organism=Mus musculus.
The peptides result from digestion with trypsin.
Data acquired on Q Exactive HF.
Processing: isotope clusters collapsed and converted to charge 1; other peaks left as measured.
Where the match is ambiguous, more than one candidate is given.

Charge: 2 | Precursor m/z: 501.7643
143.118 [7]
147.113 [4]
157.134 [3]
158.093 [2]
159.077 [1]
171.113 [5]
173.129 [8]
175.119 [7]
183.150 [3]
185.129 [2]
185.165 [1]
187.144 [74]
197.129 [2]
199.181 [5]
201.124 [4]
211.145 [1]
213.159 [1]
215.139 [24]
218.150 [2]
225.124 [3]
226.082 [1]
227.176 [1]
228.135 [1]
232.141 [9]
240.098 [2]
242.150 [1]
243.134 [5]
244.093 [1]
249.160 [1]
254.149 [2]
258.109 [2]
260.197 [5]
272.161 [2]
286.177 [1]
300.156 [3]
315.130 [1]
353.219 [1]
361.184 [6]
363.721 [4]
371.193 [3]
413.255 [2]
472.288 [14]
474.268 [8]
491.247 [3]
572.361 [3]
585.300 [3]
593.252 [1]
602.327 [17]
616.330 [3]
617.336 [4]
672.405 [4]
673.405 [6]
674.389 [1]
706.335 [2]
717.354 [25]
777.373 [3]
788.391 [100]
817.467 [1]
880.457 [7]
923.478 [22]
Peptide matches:
1. TLADQLEGR, 99%
Molecular formula: C41H71N13O16; Calculated monoisotopic mass: 1001.5142 Da; Protein: Ribosomal oxygenase 2 (Riox2, Q8CD15); Precursor neutral mass: 1001.514 Da; Stretches of unproven order: T1-L2
Assigned peaks: 157.134 int LA-CO, 158.093 y1-NH3, 175.119 y1, 185.129 int LA, 187.144 a2, 197.129 b2-H2O, 215.139 b2, 225.124 int LE-H2O, 232.141 y2, 242.150 int QL, 243.134 int LE, 244.093 int DQ, 286.177 b3, 300.156 int LAD, 315.130 int ADQ, 361.184 y3, 371.193 int QLE, 474.268 y4, 585.300 y5-NH3, 602.327 y5, 717.354 y6, 788.391 y7